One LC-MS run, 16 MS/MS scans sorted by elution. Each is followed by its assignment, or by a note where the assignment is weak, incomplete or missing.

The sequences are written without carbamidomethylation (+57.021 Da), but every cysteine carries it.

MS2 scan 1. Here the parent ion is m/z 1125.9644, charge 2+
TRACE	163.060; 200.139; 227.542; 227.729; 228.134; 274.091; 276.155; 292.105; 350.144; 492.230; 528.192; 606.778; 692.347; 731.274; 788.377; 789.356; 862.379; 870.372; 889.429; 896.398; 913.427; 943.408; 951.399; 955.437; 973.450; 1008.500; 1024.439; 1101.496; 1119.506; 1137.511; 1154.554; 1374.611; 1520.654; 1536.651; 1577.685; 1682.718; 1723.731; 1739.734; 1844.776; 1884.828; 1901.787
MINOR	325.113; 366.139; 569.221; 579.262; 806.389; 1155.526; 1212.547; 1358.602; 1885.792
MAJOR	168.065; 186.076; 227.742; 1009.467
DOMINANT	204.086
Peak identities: y(2)+ +EK = 276.155, y(4)+ +SE = 492.230, y(5)+ +S = 579.262, y(6)+ +I = 692.347, b(2)+ +NI = 228.134, a(2)+ = 200.139, oxonium HexNAc-2H2O = 168.065, oxonium HexNAc-H2O = 186.076, oxonium HexNAc = 204.086, oxonium HexHexNAc = 366.139, oxonium Hex2HexNAc = 528.192, Y2++ = 606.778, Y0+ = 806.389, Y1+ = 1009.467, Y1+Fuc+ = 1155.526, Y2+ = 1212.547, Y2+Fuc+ = 1358.602, Y3+ = 1374.611, Y4+ = 1536.651
Possible identities:
1) NISSEEK with an N-glycan of about 1445 Da, composition not settled	90%
Observed mass: 2249.914 Da

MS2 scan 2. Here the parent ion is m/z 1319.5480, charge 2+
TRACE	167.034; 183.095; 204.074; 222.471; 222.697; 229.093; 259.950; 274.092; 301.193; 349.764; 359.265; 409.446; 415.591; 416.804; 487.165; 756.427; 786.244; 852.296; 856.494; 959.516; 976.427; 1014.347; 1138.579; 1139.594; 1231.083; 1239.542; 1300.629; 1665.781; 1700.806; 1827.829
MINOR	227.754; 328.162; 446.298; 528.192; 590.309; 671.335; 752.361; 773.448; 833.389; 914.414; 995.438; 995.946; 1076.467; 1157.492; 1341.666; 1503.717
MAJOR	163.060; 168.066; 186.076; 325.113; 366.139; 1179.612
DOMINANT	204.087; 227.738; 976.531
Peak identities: y(3)+ +LVK = 359.265, y(4)+ +S = 446.298, b(2)+ +NN = 229.093, b(3)+ +V = 328.162, oxonium HexNAc-2H2O = 168.066, oxonium HexNAc-H2O = 186.076, oxonium HexNAc = 204.087, oxonium HexHexNAc = 366.139, oxonium Hex2HexNAc = 528.192, Y2++ = 590.309, Y3++ = 671.335, Y4++ = 752.361, Y0+ = 773.448, Y5++ = 833.389, Y1+ = 976.531, Y2+ = 1179.612, Y3+ = 1341.666, Y4+ = 1503.717, Y5+ = 1665.781
Possible identities:
1) NN[Glycan:HexNAc2Hex9]VSLVK	90%
Monoisotopic mass: 2637.0785 Da
Bonds covered: 3 of 6
Observed mass: 2637.081 Da
Order not shown by the fragments: L5-K7

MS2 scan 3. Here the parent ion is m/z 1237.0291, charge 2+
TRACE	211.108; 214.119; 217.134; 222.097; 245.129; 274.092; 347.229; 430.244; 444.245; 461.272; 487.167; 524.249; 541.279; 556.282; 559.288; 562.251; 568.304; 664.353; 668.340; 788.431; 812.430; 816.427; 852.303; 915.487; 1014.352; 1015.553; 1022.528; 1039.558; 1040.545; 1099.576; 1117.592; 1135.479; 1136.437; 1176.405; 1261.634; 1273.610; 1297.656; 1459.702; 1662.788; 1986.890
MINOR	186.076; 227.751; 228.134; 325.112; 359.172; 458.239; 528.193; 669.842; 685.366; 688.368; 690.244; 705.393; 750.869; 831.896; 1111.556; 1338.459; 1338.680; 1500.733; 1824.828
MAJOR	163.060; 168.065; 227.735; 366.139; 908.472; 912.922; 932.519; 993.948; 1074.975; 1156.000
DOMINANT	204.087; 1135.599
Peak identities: y(3)+ +VTK = 347.229, y(4)+ +N = 461.272, y(6)+ +PF = 705.393, b(2)+ +VQ = 228.134, b(6)+ = 685.366, y(4)-NH3+ = 444.245, y(6)-NH3+ = 688.368, y(7)-NH3+ = 816.427, b(2)-NH3+ = 211.108, b(6)-NH3+ = 668.340, oxonium HexNAc-2H2O = 168.065, oxonium HexNAc-H2O = 186.076, oxonium HexNAc = 204.087, oxonium HexHexNAc = 366.139, oxonium Hex2HexNAc = 528.193, Y1++ = 568.304, Y2++ = 669.842, Y3++ = 750.869, Y4++ = 831.896, Y5++ = 912.922, Y0+ = 932.519, Y1+ = 1135.599, Y2+ = 1338.680, Y3+ = 1500.733, Y4+ = 1662.788, Y5+ = 1824.828, internal NV = 214.119, internal PF-CO = 217.134, internal PF = 245.129, internal PFN = 359.172, internal PFNV = 458.239, internal PFNVT = 559.288
Possible identities:
1) VQPFN[Glycan:HexNAc2Hex7]VTK	90%
Monoisotopic mass: 2472.0412 Da
Bonds covered: 4 of 7
Observed mass: 2472.044 Da
Order not shown by the fragments: V1-Q2, P3-F4, T7-K8

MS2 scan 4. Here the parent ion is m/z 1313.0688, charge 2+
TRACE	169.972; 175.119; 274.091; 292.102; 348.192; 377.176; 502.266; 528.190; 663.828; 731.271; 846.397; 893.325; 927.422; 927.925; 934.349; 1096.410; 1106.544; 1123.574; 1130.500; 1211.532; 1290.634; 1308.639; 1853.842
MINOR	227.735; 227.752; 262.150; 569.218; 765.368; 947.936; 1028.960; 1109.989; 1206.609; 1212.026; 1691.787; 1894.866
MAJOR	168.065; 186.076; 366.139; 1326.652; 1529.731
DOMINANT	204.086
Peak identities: y(1)+ +R = 175.119, y(2)+ +S = 262.150, y(3)+ +D = 377.176, b(3)+ +LAY = 348.192, b(5)-H2O+ = 502.266, oxonium HexNAc-2H2O = 168.065, oxonium HexNAc-H2O = 186.076, oxonium HexNAc = 204.086, oxonium HexHexNAc = 366.139, oxonium Hex2HexNAc = 528.190, Y1++ = 663.828, Y2++ = 765.368, Y3++ = 846.397, Y4++ = 927.422, Y0+ = 1123.574, Y1+ = 1326.652, Y2+ = 1529.731, Y3+ = 1691.787, Y4+ = 1853.842, Y4++ iso1 = 927.925
Possible identities:
1) LAYATINDSR carrying about 1502 Da of N-glycan of unsettled composition	90%
Observed mass: 2624.123 Da

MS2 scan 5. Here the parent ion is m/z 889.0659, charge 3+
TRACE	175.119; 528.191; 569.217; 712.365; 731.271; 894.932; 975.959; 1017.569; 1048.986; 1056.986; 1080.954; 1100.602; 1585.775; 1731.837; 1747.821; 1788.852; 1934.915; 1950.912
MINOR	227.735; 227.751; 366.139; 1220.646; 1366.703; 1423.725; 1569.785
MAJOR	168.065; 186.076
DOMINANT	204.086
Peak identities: none made
Possible identities: unknown
Observed mass: 2664.176 Da

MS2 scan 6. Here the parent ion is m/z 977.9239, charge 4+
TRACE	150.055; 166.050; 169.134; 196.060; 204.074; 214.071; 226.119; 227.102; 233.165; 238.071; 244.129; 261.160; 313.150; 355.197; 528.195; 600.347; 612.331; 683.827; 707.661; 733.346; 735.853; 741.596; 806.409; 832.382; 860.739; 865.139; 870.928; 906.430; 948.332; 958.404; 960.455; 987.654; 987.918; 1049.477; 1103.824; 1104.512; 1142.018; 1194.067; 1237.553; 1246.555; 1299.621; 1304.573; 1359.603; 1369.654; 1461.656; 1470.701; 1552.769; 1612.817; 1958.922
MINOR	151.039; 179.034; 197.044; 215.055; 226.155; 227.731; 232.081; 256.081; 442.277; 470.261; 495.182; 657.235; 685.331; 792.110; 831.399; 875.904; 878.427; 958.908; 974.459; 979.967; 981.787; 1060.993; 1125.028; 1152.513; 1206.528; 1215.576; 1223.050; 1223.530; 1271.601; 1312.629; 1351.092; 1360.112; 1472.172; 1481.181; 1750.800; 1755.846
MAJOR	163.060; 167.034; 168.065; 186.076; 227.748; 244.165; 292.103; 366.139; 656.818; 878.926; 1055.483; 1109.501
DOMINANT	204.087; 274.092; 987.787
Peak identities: none made
Possible identities: no confident match
Observed mass: 3907.666 Da

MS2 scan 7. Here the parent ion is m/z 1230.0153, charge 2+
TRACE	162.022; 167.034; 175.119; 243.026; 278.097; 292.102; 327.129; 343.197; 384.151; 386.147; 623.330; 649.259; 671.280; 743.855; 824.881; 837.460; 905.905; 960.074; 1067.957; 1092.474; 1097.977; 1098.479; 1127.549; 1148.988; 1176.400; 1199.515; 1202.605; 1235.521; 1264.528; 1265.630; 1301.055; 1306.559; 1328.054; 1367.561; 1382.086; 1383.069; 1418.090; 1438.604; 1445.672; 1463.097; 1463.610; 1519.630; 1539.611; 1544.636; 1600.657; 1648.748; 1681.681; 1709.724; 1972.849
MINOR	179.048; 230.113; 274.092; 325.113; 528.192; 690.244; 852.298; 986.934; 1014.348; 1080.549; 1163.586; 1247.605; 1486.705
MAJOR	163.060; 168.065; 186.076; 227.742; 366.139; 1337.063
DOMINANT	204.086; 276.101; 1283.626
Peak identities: y(1)+ +R = 175.119, y(4)+ +WYV = 623.330, y(6)+ +TI = 837.460, b(3)-H2O+ = 327.129, oxonium HexNAc-2H2O = 168.065, oxonium HexNAc-H2O = 186.076, oxonium HexNAc = 204.086, oxonium HexHexNAc = 366.139, oxonium Hex2HexNAc = 528.192, Y2++ = 743.855, Y3++ = 824.881, Y4++ = 905.905, Y5++ = 986.934, Y0+ = 1080.549, Y1+ = 1283.626, Y2+ = 1486.705, Y3+ = 1648.748, Y5+ = 1972.849
Possible identities:
1) NETIWYVR carrying about 1378 Da of N-glycan of unsettled composition	90%
Observed mass: 2458.016 Da

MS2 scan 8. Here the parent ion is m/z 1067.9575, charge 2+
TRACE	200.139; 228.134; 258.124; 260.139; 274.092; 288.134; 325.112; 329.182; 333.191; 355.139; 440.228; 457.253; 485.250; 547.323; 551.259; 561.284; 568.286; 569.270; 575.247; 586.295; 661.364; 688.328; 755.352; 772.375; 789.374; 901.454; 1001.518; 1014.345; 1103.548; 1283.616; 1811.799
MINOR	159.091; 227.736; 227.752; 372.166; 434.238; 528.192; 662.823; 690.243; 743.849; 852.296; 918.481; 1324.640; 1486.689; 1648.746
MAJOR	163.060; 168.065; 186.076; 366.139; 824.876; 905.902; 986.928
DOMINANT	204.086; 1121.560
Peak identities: y(2)+ +WK = 333.191, y(3)+ +T = 434.238, y(4)+ +I = 547.323, y(5)+ +N = 661.364, b(2)+ +WA = 258.124, b(3)+ +N = 372.166, b(4)+ +I = 485.250, b(5)+ +T = 586.295, b(6)+ +W = 772.375, b(3)-NH3+ = 355.139, b(5)-H2O+ = 568.286, b(5)-NH3+ = 569.270, b(6)-NH3+ = 755.352, a(4)+ = 457.253, oxonium HexNAc-2H2O = 168.065, oxonium HexNAc-H2O = 186.076, oxonium HexNAc = 204.086, oxonium HexHexNAc = 366.139, oxonium Hex2HexNAc = 528.192, Y1++ = 561.284, Y2++ = 662.823, Y3++ = 743.849, Y4++ = 824.876, Y5++ = 905.902, Y0+ = 918.481, Y1+ = 1121.560, Y2+ = 1324.640, Y3+ = 1486.689, Y4+ = 1648.746, internal NI-CO = 200.139, internal NI = 228.134, internal TW-CO = 260.139, internal TW = 288.134, internal NIT = 329.182, immonium W = 159.091
Possible identities:
1) WAN[Glycan:HexNAc2Hex5]ITWK	90%
Monoisotopic mass: 2133.8988 Da
Bonds covered: 5 of 6
Observed mass: 2133.900 Da
Order not shown by the fragments: W1-A2

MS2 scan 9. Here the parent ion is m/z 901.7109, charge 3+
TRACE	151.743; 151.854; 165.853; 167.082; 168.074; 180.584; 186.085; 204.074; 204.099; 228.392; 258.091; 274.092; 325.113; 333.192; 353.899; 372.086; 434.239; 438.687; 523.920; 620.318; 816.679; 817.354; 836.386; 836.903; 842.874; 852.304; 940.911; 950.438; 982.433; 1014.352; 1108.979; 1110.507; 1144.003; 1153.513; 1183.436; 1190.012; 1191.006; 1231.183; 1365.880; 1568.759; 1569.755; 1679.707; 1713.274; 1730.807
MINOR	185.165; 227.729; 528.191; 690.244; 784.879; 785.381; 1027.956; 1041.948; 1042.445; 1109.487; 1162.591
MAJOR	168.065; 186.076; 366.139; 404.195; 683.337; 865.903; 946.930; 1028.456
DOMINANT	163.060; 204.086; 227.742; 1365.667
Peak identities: y(2)+ +WK = 333.192, y(3)+ +T = 434.239, y(4)+ +W = 620.318, y(6)+ +DT = 836.386, y(7)+ +N = 950.438, a(2)+ = 185.165, oxonium HexNAc-2H2O = 168.065, oxonium HexNAc-H2O = 186.076, oxonium HexNAc = 204.086, oxonium HexHexNAc = 366.139, oxonium Hex2HexNAc = 528.191, Y1++ = 683.337, Y2++ = 784.879, Y3++ = 865.903, Y4++ = 946.930, Y5++ = 1027.956, Y0+ = 1162.591, Y1+ = 1365.667, Y2+ = 1568.759, Y3+ = 1730.807, Y2++ iso1 = 785.381, Y5++ iso1 = 1028.456, Y2+ iso1 = 1569.755
Possible identities:
1) VIN[Glycan:HexNAc2Hex7]DTWTWK	90%
Monoisotopic mass: 2702.1104 Da
Bonds covered: 5 of 8
Observed mass: 2702.111 Da
Order not shown by the fragments: V1-I2, D4-T5, W8-K9

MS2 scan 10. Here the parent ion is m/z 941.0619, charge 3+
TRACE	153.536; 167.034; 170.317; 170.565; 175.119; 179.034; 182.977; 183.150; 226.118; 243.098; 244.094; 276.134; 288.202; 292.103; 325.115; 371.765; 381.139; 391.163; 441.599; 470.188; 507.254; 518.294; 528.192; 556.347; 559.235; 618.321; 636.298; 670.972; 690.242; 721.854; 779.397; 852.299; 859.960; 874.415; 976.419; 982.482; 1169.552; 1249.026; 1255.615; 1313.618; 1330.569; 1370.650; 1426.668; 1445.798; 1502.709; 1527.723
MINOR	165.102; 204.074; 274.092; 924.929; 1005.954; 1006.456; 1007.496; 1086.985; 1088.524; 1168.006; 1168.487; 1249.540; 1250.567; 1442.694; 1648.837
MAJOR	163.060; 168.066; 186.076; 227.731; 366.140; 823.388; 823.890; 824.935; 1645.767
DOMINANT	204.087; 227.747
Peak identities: y(1)+ +R = 175.119, y(2)+ +L = 288.202, y(4)+ +ET = 518.294, y(6)+ +FN = 779.397, b(2)+ +FQ = 276.134, b(3)+ +D = 391.163, b(11)-H2O+ = 1250.567, oxonium HexNAc-2H2O = 168.066, oxonium HexNAc-H2O = 186.076, oxonium HexNAc = 204.087, oxonium HexHexNAc = 366.140, oxonium Hex2HexNAc = 528.192, Y3+++ = 670.972, Y0++ = 721.854, Y1++ = 823.388, Y2++ = 924.929, Y3++ = 1005.954, Y4++ = 1086.985, Y5++ = 1168.006, Y0+ = 1442.694, Y1+ = 1645.767, internal QD = 244.094, Y1++ iso1 = 823.890
Possible identities:
1) FQDSSVFNETLR carrying about 1378 Da of N-glycan of unsettled composition	90%
Observed mass: 2820.164 Da

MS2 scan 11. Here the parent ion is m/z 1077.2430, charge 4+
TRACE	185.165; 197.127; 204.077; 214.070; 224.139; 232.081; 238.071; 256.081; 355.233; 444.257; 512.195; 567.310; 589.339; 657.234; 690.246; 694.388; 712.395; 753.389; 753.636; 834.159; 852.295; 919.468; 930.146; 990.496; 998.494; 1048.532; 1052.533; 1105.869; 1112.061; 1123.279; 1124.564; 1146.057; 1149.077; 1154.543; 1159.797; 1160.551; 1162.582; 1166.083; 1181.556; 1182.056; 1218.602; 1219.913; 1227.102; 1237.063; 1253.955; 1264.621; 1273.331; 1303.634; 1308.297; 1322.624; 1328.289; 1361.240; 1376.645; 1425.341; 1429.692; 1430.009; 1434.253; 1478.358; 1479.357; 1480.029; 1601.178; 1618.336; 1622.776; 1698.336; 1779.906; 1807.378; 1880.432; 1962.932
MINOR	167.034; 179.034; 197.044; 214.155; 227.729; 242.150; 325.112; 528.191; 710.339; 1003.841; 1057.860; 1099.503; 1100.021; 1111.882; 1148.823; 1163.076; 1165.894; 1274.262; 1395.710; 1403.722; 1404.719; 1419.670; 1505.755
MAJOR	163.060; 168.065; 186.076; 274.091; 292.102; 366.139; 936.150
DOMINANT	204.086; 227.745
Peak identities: y(4)+ = 444.257, b(2)+ +QL = 242.150, b(3)+ +L = 355.233, b(6)+ +QTQ = 712.395, b(13)++ = 694.388, y(20)-NH3++ = 1052.533, b(2)-H2O+ = 224.139, b(5)-NH3+ = 567.310, a(2)+ = 214.155, oxonium HexNAc-2H2O = 168.065, oxonium HexNAc-H2O = 186.076, oxonium HexNAc = 204.086, oxonium HexHexNAc = 366.139, oxonium Hex2HexNAc = 528.191, Y4++++ = 834.159, Y1+++ = 936.150, Y2+++ = 1003.841, Y3+++ = 1057.860, Y4+++ = 1111.882, Y5+++ = 1165.894, Y1++ = 1403.722, internal PV = 197.127
Possible identities:
1) QLLQTQVASPAIHPPVSYNDTAPR with an N-glycan of about 1703 Da, composition not settled	90%
Observed mass: 4304.943 Da

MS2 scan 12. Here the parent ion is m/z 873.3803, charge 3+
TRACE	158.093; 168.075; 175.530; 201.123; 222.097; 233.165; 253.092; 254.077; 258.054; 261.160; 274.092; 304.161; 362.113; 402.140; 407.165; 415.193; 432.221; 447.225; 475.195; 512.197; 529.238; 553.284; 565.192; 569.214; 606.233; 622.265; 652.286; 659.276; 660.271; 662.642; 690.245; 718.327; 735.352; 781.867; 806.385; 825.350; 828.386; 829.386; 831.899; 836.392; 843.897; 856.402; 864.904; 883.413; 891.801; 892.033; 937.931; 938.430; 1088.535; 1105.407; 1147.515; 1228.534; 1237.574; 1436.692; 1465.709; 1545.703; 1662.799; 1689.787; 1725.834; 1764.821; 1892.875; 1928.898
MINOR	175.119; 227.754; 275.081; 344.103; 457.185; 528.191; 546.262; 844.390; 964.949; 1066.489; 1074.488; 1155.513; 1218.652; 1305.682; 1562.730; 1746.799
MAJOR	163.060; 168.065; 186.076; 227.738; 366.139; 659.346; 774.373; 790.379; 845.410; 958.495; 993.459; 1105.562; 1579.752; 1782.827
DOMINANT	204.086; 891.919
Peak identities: y(1)+ +R = 175.119, y(2)+ +E = 304.161, y(3)+ +Q = 432.221, y(4)+ +N = 546.262, y(5)+ +I = 659.346, y(6)+ +D = 774.373, y(7)+ +A = 845.410, y(8)+ +L = 958.495, y(9)+ +F = 1105.562, y(9)++ = 553.284, y(10)+ +I = 1218.652, y(11)+ +S = 1305.682, y(12)+ +C = 1465.709, b(2)+ +NC = 275.081, b(3)+ +S = 362.113, b(4)+ +I = 475.195, b(5)+ +F = 622.265, b(6)+ +L = 735.352, b(7)+ +A = 806.385, y(1)-NH3+ = 158.093, y(3)-NH3+ = 415.193, y(4)-NH3+ = 529.238, y(7)-NH3+ = 828.386, y(9)-NH3+ = 1088.535, b(2)-NH3+ = 258.054, b(3)-H2O+ = 344.103, b(4)-H2O+ = 457.185, b(6)-NH3+ = 718.327, oxonium HexNAc-2H2O = 168.065, oxonium HexNAc-H2O = 186.076, oxonium HexNAc = 204.086, oxonium HexHexNAc = 366.139, oxonium HexHexNAcFuc = 512.197, oxonium Hex2HexNAc = 528.191, Y2+++ = 662.642, Y0++ = 790.379, Y1++ = 891.919, Y1+Fuc++ = 964.949, Y2++ = 993.459, Y2+Fuc++ = 1066.489, Y3++ = 1074.488, Y4++ = 1155.513, Y0+ = 1579.752, Y1+ = 1782.827, Y1+Fuc+ = 1928.898, internal SI = 201.123, internal IF-CO = 233.165, internal IF = 261.160, internal FLAD = 447.225
Possible identities:
1) N[Glycan:HexNAc2Hex3Fuc1]CSIFLADINQER	90%
Monoisotopic mass: 2617.1212 Da
Bonds covered: 12 of 12
Observed mass: 2617.119 Da
Order not shown by the fragments: none

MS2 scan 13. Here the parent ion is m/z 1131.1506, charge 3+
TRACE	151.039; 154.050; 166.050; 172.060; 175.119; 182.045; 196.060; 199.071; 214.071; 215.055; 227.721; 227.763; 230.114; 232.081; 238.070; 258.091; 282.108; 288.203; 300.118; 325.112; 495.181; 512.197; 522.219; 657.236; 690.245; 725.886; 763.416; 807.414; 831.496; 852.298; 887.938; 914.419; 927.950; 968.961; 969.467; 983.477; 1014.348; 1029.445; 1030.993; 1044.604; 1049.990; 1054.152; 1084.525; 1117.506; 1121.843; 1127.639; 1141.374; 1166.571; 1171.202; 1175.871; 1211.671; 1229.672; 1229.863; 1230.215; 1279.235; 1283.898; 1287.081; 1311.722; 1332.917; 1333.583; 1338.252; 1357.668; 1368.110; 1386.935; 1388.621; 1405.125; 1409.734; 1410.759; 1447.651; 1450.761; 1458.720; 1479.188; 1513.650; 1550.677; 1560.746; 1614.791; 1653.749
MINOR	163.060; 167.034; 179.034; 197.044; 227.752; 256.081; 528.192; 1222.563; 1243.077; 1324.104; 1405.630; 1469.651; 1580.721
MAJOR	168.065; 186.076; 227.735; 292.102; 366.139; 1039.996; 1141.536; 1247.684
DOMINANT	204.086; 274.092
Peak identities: none made
Possible identities: no confident match
Observed mass: 3390.430 Da

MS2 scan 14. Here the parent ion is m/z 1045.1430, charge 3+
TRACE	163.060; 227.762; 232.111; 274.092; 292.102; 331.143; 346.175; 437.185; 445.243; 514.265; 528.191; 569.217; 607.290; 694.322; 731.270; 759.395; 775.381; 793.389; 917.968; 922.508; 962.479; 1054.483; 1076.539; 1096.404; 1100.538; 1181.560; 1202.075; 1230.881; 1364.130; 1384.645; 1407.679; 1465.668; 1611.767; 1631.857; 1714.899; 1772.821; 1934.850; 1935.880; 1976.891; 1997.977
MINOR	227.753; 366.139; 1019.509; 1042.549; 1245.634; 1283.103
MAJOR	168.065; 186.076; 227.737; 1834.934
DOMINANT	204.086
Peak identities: b(3)+ +YLC = 437.185, b(5)+ +VA = 607.290, b(6)+ +S = 694.322, b(7)+ +V = 793.389, b(10)+ +PSV = 1076.539, b(7)-H2O+ = 775.381, oxonium HexNAc-2H2O = 168.065, oxonium HexNAc-H2O = 186.076, oxonium HexNAc = 204.086, oxonium HexHexNAc = 366.139, oxonium Hex2HexNAc = 528.191, Y1++ = 917.968, Y2++ = 1019.509, Y3++ = 1100.538, Y4++ = 1181.560, Y0+ = 1631.857, Y1+ = 1834.934, internal CVA = 331.143
Possible identities:
1) YLCVASVPSVPGLNR with an N-glycan of about 1502 Da, composition not settled	90%
Observed mass: 3132.407 Da

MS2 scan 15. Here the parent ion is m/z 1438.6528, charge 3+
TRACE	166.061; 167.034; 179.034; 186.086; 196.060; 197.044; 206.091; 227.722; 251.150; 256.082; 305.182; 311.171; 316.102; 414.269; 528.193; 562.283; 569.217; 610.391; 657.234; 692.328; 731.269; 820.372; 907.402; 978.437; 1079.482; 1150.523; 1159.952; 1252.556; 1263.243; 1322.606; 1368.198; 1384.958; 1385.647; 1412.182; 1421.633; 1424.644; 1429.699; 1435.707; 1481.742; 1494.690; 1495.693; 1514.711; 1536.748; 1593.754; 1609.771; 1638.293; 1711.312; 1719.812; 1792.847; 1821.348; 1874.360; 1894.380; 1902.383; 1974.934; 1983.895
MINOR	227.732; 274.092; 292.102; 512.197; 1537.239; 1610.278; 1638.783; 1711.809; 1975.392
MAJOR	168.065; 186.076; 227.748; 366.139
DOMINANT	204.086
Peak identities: y(3)+ +GTK = 305.182, y(5)+ +QE = 562.283, y(7)+ +EE = 820.372, y(8)+ +S = 907.402, y(9)+ +A = 978.437, y(10)+ +T = 1079.482, y(11)+ +A = 1150.523, y(13)+ +AT = 1322.606, y(15)+ +AT = 1494.690, y(16)+ +V = 1593.754, b(2)+ +LH = 251.150, oxonium HexNAc-2H2O = 168.065, oxonium HexNAc-H2O = 186.076, oxonium HexNAc = 204.086, oxonium HexHexNAc = 366.139, oxonium HexHexNAcFuc = 512.197, oxonium Hex2HexNAc = 528.193, Y1++ = 1536.748, Y1+Fuc++ = 1609.771, Y2++ = 1638.293, Y2+Fuc++ = 1711.312, internal PNV = 311.171, y(15)+ iso1 = 1495.693, Y1++ iso1 = 1537.239, Y1+Fuc++ iso1 = 1610.278, Y2+Fuc++ iso1 = 1711.809
Possible identities:
1) LHPNVTLDGESLVATATATASEEQEGTK, glycosylated (about 1445 Da of glycan, composition uncertain)	90%
Observed mass: 4312.937 Da

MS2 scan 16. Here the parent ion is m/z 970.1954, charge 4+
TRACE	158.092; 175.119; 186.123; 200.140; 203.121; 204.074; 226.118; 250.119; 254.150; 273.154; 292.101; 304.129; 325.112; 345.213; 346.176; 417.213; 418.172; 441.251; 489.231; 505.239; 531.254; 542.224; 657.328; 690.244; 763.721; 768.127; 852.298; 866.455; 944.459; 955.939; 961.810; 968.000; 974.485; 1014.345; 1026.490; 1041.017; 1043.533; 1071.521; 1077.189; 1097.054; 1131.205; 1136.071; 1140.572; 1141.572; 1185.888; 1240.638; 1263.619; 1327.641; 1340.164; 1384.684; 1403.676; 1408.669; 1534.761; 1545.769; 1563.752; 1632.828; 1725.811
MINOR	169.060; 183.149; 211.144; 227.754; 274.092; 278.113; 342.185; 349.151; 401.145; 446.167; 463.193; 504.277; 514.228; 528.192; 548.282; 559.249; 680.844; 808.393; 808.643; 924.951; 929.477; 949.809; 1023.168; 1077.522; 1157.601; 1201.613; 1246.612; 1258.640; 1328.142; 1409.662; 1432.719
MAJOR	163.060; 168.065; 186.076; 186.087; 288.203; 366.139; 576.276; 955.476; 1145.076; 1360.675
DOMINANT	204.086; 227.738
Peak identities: y(1)+ +R = 175.119, y(2)+ +L = 288.203, y(4)+ +TD = 504.277, y(10)+ = 1157.601, y(19)++ = 1043.533, b(2)+ +AN = 186.087, b(3)+ +Y = 349.151, b(4)+ +N = 463.193, b(5)+ +L = 576.276, y(10)-NH3+ = 1140.572, b(2)-NH3+ = 169.060, b(4)-NH3+ = 446.167, b(5)-NH3+ = 559.249, a(2)+ = 158.092, a(5)+ = 548.282, oxonium HexNAc-2H2O = 168.065, oxonium HexNAc-H2O = 186.076, oxonium HexNAc = 204.086, oxonium HexHexNAc = 366.139, oxonium Hex2HexNAc = 528.192, Y1+++ = 955.476, Y2+++ = 1023.168, Y3+++ = 1077.189, Y4+++ = 1131.205, Y1++ = 1432.719, internal LP-CO = 183.149, internal GK = 186.123, internal LP = 211.144, internal NY-CO = 250.119, internal SGK = 273.154, internal NY = 278.113, internal PIM = 342.185, internal PIMV = 441.251, internal NYNL = 505.239, internal PIMVTD = 657.328, Y3+++ iso1 = 1077.522, y(10)-NH3+ iso1 = 1141.572
Possible identities:
1) ANYNLPIMVTDSGKPPMTNITDLR with an N-glycan of about 1216 Da, composition not settled	90%
Observed mass: 3876.752 Da

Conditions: The peptides result from digestion with trypsin. Tandem mass spectra were obtained by HCD.